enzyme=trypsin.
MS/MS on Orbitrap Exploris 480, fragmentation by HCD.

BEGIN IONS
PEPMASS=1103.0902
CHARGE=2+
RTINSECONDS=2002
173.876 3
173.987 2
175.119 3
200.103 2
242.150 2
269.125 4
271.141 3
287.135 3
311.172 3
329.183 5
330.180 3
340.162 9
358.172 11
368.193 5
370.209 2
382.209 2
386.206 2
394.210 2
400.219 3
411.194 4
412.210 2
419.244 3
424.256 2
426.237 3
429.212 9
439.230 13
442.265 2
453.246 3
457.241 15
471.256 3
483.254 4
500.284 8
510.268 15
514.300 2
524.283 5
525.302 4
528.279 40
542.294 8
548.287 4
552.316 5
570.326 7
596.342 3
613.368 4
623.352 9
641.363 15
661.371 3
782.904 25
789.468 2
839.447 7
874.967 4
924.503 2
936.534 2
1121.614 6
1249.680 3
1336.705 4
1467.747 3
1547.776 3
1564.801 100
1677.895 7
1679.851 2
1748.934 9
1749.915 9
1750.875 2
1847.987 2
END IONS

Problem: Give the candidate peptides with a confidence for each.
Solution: GAASAVAIPMSQGQFKIEMIR - secure

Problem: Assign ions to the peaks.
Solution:
m/z 175.119: y1 +R
m/z 419.244: y3 +MI
m/z 548.287: y4 +E
m/z 661.371: y5 +I
m/z 789.468: y6 +K
m/z 936.534: y7 +F
m/z 1121.614: y9 +GQ
m/z 1249.680: y10 +Q
m/z 1336.705: y11 +S
m/z 1467.747: y12 +M
m/z 1564.801: y13 +P
m/z 782.904: y13++
m/z 1677.895: y14 +I
m/z 839.447: y14++
m/z 1748.934: y15 +A
m/z 874.967: y15++
m/z 1847.987: y16 +V
m/z 924.503: y16++
m/z 200.103: b3 +GAA
m/z 287.135: b4 +S
m/z 358.172: b5 +A
m/z 457.241: b6 +V
m/z 528.279: b7 +A
m/z 641.363: b8 +I
m/z 1547.776: y13-NH3
m/z 269.125: b4-H2O
m/z 340.162: b5-H2O
m/z 439.230: b6-H2O
m/z 510.268: b7-H2O
m/z 623.352: b8-H2O
m/z 330.180: a5
m/z 500.284: a7
m/z 613.368: a8
m/z 242.150: int(AVA)
m/z 329.183: int(ASAV)

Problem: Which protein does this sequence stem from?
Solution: H(2)/formate:CoB-CoM heterodisulfide,ferredoxin reductase subunit A (hdrA, Q6LWL2, Methanococcus maripaludis), residues 556 to 576.